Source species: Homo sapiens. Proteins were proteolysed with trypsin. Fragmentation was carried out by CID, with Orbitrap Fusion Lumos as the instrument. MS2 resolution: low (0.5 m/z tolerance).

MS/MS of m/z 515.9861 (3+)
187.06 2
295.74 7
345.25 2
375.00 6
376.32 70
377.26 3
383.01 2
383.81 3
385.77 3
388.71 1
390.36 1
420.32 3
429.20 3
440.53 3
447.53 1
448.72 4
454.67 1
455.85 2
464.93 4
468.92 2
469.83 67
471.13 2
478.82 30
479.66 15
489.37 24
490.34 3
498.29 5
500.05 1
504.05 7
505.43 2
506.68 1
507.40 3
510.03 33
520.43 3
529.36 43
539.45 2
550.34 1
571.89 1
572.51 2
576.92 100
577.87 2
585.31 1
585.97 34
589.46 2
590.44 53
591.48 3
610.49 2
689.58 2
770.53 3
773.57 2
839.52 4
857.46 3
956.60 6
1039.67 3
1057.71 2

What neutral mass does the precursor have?
1544.936 Da, obtained as 3 × (m/z − 1.00728).

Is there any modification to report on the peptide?
Yes, the following: a TMT 6/10/11-plex tag on the N-terminus, carbamidomethylation on C5 and a TMT 6/10/11-plex tag on K10.

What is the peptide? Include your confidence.
[TMT6plex]-PVIAC[Carbamidomethyl]SVTIK[TMT6plex], confident, 99%

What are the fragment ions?
y3 2+: 295.74
y1: 376.32
y1 isotope: 377.26
b5 2+: 385.77
b6-H2O 2+: 420.32
b6 2+: 429.20
b7-H2O 2+: 469.83
b7 2+: 478.82
y2: 489.37
y2 isotope: 490.34
p-H2O 3+: 510.03
b8-H2O 2+: 520.43
b8 2+: 529.36
b3: 539.45
b9-H2O 2+: 576.92
b9 2+: 585.97
y3: 590.44
y3 isotope: 591.48
b5: 770.53
b6-H2O: 839.52
b6: 857.46
b7: 956.60
b8-H2O: 1039.67

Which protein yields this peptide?
NHP2-like protein 1 (SNU13, P55769), residues 98 to 107.

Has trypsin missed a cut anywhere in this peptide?
It has none.

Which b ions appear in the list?
b3, b5, b6, b7, b8 and b9.